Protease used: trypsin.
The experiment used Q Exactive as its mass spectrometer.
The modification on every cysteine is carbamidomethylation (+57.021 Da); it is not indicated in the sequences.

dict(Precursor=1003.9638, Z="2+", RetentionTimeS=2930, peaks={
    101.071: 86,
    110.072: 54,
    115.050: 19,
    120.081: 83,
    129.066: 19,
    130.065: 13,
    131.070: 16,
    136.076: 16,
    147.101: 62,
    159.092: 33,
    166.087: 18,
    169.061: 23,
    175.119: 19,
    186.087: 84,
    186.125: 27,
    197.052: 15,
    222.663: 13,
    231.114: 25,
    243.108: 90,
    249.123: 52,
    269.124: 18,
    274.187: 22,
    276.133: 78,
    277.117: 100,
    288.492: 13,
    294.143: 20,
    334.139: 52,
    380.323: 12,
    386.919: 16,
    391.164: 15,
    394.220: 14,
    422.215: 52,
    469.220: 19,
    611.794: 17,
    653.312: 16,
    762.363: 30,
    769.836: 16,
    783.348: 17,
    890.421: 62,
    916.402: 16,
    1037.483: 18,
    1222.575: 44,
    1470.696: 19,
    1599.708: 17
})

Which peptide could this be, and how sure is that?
{"NVAHPGWQFGQTFEGGQF": "confident, 99%"}

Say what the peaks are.
101.07: Imm-Q | 110.07: Imm-H | 115.05: GG internal | 120.08: Imm-F | 159.09: Imm-W | 166.09: y1 | 186.09: GQ internal | 186.13: a2 | 231.11: TF-H2O internal | 243.11: GGQ internal | 249.12: TF internal | 276.13: y2-H2O | 277.12: y2-NH3 | 294.14: y2 | 334.14: y3-NH3 | 391.16: y4-NH3 | 394.22: a4 | 422.22: b4 | 469.22: PGWQ internal | 611.79: b11++ | 653.31: b12-H2O++ | 762.36: b7 | 890.42: b8 | 1037.48: b9 | 1222.58: b11 | 1470.70: b13 | 1599.71: b14

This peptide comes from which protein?
Expansin-A4 (EXPA4, Q0DHB7), residues 229 to 246.